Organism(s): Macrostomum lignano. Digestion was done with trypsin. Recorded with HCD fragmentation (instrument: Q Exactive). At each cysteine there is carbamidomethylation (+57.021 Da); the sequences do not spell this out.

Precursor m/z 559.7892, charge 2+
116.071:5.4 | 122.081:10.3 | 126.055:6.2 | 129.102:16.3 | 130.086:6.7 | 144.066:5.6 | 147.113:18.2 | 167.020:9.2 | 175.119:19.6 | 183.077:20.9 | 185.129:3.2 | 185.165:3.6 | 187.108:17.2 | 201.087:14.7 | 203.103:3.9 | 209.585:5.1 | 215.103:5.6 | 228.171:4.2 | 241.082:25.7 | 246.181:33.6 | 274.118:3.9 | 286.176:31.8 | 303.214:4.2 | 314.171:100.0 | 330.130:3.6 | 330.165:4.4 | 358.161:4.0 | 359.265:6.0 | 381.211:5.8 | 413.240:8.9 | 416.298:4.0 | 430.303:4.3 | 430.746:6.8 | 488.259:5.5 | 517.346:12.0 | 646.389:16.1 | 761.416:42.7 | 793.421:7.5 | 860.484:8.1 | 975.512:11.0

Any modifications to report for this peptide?
Yes, namely acetylation on the N-terminus.

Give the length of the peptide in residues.
Number of residues: 9.

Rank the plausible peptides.
(ac)-TDVDETLKR
Posterior probability: 99%
Other candidates: none found

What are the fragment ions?
116.071 a1; 144.066 b1; 175.119 y1; 241.082 b2-H2O; 303.214 y2; 330.130 DVD internal; 330.165 a3; 358.161 b3; 381.211 y6^2+; 416.298 y3; 430.746 y7^2+; 488.259 y8^2+; 517.346 y4; 646.389 y5; 761.416 y6; 860.484 y7; 975.512 y8

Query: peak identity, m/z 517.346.
The identity of the m/z 517.346 peak is y4: the last 4 residues (TLKR), charge 1+.